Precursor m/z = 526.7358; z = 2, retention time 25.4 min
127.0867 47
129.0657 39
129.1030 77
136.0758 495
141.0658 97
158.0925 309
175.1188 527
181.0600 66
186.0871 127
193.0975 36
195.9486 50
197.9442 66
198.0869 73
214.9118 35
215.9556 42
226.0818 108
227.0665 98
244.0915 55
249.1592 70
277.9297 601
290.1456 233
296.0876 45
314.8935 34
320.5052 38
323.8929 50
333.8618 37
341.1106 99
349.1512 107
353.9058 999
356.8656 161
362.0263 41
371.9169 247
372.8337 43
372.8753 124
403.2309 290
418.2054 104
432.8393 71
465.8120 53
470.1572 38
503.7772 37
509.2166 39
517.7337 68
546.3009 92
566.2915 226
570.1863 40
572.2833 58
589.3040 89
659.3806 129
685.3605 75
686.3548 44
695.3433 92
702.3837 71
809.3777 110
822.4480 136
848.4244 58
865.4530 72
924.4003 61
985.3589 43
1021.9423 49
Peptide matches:
  QDNEYIDR: 99%
PTMs: none; Explained intensity: 38%; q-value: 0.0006; Protein: ubiquitinyl hydrolase 1 (PTSG_07883, F2UGL5); Measured neutral mass: 1051.457 Da
Peak identities:
  136.08 imm(Y)
  158.09 y1-NH3
  175.12 y1
  226.08 b2-H2O
  227.07 b2-NH3
  244.09 b2
  290.15 y2
  341.11 b3-NH3
  403.23 y3
  470.16 b4-NH3
  517.73 parent-H2O++
  566.29 y4
  695.34 y5
  809.38 y6
  924.40 y7

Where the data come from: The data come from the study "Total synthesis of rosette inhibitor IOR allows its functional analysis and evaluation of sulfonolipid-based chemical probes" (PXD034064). Enzymatic digestion was performed using trypsin.